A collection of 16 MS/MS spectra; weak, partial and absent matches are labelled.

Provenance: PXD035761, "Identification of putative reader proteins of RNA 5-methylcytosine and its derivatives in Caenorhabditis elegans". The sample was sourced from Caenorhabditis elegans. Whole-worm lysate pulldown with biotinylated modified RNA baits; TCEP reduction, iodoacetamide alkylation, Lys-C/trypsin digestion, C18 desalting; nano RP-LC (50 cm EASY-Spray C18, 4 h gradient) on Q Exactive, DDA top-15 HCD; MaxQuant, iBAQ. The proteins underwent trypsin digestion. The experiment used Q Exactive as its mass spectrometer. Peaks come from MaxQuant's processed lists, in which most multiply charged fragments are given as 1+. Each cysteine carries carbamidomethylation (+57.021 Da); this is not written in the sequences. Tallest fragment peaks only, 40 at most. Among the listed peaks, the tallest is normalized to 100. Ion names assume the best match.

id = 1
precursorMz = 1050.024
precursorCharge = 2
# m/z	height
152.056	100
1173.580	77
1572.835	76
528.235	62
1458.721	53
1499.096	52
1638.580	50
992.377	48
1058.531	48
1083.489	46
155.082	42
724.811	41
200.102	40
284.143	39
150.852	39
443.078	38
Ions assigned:
| m/z | ion |
|---|---|
| 1058.531 | y10 |
| 1173.580 | y11 |
| 1458.721 | y13 |
| 200.102 | b3 |
| 528.235 | b6 |
Suggested sequence: GAAAQEIVWDDAAVDALLDR (0.90)

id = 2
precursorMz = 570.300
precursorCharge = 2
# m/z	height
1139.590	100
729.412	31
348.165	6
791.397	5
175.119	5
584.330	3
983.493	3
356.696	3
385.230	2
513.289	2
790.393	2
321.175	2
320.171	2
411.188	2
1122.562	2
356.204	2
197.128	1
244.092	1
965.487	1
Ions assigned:
| m/z | ion |
|---|---|
| 175.119 | y1 |
| 729.412 | y6 |
| 411.188 | b4 |
| 965.487 | b9 |
| 385.230 | y3-NH3 |
| 513.289 | y4-NH3 |
| 584.330 | y5-NH3 |
| 356.696 | y6-NH3++ |
| 197.128 | a2 |
| 1139.590 | prec |
| 356.204 | int. QAR |
Suggested sequence: (pyro)-QLADQAQARR (0.60)

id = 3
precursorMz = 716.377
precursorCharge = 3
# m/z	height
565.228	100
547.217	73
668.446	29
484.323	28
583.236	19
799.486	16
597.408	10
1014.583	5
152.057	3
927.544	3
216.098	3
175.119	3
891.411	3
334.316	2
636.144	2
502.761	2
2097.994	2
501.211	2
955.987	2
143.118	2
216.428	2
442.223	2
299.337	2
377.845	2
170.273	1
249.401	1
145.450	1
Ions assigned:
| m/z | ion |
|---|---|
| 175.119 | y1 |
| 484.323 | y4 |
| 597.408 | y5 |
| 668.446 | y6 |
| 799.486 | y7 |
| 927.544 | y8 |
| 1014.583 | y9 |
Suggested sequence: QTQSFLEGIESQMALPVLR (0.90)

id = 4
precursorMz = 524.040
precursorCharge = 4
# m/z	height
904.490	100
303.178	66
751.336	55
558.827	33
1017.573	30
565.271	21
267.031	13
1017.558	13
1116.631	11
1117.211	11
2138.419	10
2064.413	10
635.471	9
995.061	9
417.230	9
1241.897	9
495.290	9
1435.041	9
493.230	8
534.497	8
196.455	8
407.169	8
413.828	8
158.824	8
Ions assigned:
| m/z | ion |
|---|---|
| 303.178 | y2 |
| 565.271 | y4 |
| 751.336 | y6 |
| 417.230 | b7++ |
| 904.490 | b8 |
| 1017.573 | b9 |
| 1116.631 | b10 |
| 558.827 | b10++ |
Suggested sequence: KEEHPLVAIVILDAFDQR (0.90)

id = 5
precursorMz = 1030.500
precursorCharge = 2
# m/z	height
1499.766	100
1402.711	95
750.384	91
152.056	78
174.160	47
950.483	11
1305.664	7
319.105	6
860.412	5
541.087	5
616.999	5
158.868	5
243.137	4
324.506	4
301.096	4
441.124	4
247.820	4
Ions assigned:
| m/z | ion |
|---|---|
| 1305.664 | y11 |
| 1402.711 | y12 |
| 1499.766 | y13 |
| 750.384 | y13++ |
| 243.137 | b2 |
| 301.096 | int. CGT-H2O |
| 319.105 | int. CGT |
Suggested sequence: LECGTPPPAACELYIVNR (0.60)

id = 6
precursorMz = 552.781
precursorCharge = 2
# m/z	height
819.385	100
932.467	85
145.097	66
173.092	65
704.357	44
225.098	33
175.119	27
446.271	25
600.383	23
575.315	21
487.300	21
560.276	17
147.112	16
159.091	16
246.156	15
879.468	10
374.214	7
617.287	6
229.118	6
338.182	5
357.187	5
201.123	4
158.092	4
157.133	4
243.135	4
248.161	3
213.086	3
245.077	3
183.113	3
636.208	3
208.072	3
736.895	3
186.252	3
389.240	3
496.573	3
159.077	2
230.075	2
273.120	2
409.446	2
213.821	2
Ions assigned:
| m/z | ion |
|---|---|
| 175.119 | y1 |
| 246.156 | y2 |
| 446.271 | y4 |
| 575.315 | y5 |
| 704.357 | y6 |
| 819.385 | y7 |
| 932.467 | y8 |
| 173.092 | b2 |
| 158.092 | y1-NH3 |
| 145.097 | a2 |
| 183.113 | int. SI-H2O |
| 201.123 | int. SI |
| 229.118 | int. LD |
| 245.077 | int. DE |
Suggested sequence: TALDEESIAR (0.99)

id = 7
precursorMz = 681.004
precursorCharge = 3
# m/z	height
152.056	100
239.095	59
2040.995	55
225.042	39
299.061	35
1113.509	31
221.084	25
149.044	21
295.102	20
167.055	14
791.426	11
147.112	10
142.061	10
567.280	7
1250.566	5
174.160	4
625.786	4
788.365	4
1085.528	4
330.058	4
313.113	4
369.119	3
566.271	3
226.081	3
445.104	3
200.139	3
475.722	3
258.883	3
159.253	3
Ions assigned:
| m/z | ion |
|---|---|
| 147.112 | y1 |
| 791.426 | y7 |
| 1113.509 | b9 |
| 1250.566 | b10 |
| 625.786 | b10++ |
| 788.365 | b13++ |
| 2040.995 | prec |
Suggested sequence: MWDRPNEALHPEVFATK (0.90)

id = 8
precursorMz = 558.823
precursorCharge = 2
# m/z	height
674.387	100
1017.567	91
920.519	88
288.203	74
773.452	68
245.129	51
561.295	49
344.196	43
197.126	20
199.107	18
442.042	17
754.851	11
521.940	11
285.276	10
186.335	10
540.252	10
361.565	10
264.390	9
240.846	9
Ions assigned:
| m/z | ion |
|---|---|
| 288.203 | y2 |
| 561.295 | y5 |
| 674.387 | y6 |
| 773.452 | y7 |
| 920.519 | y8 |
| 1017.567 | y9 |
| 197.126 | b2 |
| 344.196 | b3 |
| 245.129 | int. PF |
Suggested sequence: VPFVLSADLR (0.99)

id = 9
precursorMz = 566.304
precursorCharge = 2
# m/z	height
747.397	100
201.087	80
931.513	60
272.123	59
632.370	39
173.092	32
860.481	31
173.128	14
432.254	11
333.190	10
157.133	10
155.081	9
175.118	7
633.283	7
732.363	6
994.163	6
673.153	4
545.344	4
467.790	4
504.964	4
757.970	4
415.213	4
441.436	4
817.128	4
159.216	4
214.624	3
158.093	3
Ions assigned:
| m/z | ion |
|---|---|
| 175.118 | y1 |
| 333.190 | y3 |
| 432.254 | y4 |
| 545.344 | y5 |
| 632.370 | y6 |
| 747.397 | y7 |
| 860.481 | y8 |
| 931.513 | y9 |
| 201.087 | b2 |
| 272.123 | b3 |
| 158.093 | y1-NH3 |
| 173.092 | a2 |
Suggested sequence: AEAIDSIVGTR (0.99)

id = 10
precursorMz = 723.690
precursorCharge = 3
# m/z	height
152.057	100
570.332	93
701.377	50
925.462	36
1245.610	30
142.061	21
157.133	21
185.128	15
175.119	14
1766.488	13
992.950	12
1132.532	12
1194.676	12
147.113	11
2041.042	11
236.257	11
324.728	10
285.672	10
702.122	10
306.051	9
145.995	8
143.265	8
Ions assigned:
| m/z | ion |
|---|---|
| 175.119 | y1 |
| 570.332 | y5 |
| 285.672 | y5++ |
| 701.377 | y6 |
| 1132.532 | y10 |
| 1245.610 | y11 |
| 992.950 | y18++ |
| 185.128 | b2 |
| 157.133 | a2 |
Suggested sequence: LACQGASHVITDSQMPQGLR (0.90)

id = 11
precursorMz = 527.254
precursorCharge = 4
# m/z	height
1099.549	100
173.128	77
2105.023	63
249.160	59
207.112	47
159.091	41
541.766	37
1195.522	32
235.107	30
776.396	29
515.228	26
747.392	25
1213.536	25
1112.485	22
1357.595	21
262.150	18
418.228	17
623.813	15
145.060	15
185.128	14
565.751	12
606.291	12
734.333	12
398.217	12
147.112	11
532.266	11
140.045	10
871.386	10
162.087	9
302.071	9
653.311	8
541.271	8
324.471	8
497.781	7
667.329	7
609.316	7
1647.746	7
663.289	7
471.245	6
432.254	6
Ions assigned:
| m/z | ion |
|---|---|
| 147.112 | y1 |
| 432.254 | y3 |
| 471.245 | y8++ |
| 1099.549 | y10 |
| 623.813 | y11++ |
| 667.329 | y12++ |
| 185.128 | b2 |
| 541.271 | y10-H2O++ |
| 541.766 | y10-NH3++ |
Suggested sequence: IAICGEESFGTGSDHIREK (0.90)

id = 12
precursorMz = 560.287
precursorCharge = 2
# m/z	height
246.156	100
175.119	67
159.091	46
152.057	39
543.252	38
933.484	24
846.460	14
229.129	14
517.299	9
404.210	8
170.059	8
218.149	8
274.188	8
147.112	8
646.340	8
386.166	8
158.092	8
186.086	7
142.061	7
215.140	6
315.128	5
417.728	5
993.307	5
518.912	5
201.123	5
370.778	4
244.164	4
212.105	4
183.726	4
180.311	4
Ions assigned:
| m/z | ion |
|---|---|
| 147.112 | y1 |
| 218.149 | y2 |
| 404.210 | y4 |
| 517.299 | y5 |
| 646.340 | y6 |
| 846.460 | y8 |
| 933.484 | y9 |
| 201.123 | y2-NH3 |
| 159.091 | immonium W |
Suggested sequence: WSSIELGEAK (0.99)

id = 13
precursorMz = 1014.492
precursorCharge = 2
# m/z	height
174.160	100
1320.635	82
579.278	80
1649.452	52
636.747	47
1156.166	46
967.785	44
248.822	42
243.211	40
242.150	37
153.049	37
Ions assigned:
| m/z | ion |
|---|---|
| 579.278 | y5 |
| 1320.635 | y12 |
| 242.150 | b3 |
Suggested sequence: AAVFSMTPDGYPLVGPYDK (0.60)

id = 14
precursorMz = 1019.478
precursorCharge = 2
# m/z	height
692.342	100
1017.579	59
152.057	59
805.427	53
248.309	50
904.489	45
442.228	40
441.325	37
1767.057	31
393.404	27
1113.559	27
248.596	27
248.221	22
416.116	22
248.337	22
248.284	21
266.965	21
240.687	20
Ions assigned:
| m/z | ion |
|---|---|
| 692.342 | y6 |
| 805.427 | y7 |
| 904.489 | y8 |
| 1017.579 | y9 |
Suggested sequence: FANEDDDDVIVITSDEIK (0.60)

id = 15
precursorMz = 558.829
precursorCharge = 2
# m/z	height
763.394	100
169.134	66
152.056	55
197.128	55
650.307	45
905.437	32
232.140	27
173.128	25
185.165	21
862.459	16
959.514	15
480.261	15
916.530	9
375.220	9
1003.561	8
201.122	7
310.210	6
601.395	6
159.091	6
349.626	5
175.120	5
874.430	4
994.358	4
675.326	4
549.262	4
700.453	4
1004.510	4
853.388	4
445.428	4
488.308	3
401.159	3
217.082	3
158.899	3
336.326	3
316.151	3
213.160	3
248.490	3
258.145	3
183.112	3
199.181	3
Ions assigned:
| m/z | ion |
|---|---|
| 375.220 | y3 |
| 488.308 | y4 |
| 601.395 | y5 |
| 700.453 | y6 |
| 916.530 | y8 |
| 1003.561 | y9 |
| 201.122 | b2 |
| 258.145 | y2-H2O |
| 183.112 | b2-H2O |
| 173.128 | a2 |
Suggested sequence: LSTDVIIVEK (0.90)

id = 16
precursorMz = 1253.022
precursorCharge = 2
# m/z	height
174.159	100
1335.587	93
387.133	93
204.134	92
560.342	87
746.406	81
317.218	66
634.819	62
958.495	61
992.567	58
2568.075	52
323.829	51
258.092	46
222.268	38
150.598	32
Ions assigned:
| m/z | ion |
|---|---|
| 204.134 | y2 |
| 317.218 | y3 |
| 560.342 | y6 |
| 746.406 | y8 |
| 958.495 | y10 |
| 1335.587 | y13 |
| 258.092 | int. PC |
| 387.133 | int. PCE |
Suggested sequence: SSFPCELSDFGCCPDGETAALGK (0.90)